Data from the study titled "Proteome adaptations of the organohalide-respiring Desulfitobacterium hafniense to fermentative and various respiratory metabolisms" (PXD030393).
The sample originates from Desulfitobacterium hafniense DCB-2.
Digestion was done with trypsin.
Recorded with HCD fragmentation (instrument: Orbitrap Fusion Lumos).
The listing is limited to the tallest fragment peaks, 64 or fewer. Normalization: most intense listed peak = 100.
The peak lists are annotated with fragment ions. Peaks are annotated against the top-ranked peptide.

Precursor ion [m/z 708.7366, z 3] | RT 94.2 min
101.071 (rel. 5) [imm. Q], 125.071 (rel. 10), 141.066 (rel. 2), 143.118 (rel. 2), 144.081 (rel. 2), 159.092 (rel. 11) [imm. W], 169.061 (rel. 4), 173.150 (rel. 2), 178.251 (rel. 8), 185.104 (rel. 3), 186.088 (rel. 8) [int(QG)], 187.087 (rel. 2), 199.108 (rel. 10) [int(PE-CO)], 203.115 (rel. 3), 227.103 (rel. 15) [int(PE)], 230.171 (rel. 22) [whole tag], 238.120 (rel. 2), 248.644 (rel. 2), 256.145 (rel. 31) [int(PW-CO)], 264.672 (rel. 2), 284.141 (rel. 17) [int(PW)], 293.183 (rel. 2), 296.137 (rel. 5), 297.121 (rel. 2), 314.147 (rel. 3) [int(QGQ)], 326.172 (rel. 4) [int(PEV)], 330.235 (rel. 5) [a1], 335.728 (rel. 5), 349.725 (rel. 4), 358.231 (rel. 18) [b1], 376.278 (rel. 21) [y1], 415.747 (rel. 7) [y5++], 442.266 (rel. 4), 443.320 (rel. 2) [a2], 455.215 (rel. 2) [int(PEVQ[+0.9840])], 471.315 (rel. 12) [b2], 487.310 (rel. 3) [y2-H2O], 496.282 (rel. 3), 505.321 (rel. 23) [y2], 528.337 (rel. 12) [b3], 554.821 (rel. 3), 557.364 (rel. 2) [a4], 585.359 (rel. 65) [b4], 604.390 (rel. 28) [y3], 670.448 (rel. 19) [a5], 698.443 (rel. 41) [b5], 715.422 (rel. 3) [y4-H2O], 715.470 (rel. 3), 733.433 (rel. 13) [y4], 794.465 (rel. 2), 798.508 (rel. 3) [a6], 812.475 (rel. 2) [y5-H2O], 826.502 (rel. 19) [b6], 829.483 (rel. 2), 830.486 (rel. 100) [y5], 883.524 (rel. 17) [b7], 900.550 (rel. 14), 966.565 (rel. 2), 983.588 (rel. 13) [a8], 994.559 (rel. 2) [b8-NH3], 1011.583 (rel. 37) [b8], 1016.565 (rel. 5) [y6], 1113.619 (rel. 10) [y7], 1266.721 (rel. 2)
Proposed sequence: [+229.1629]-QLGGIQGQPWPEVQ[+0.9840]K[+229.1629]
ID confidence: secure
PTMs: a TMT 6/10/11-plex tag on the N-terminus, deamidation on Q14 and a TMT 6/10/11-plex tag on K15 | Explained intensity: 87% | Precursor neutral mass: 2123.188 Da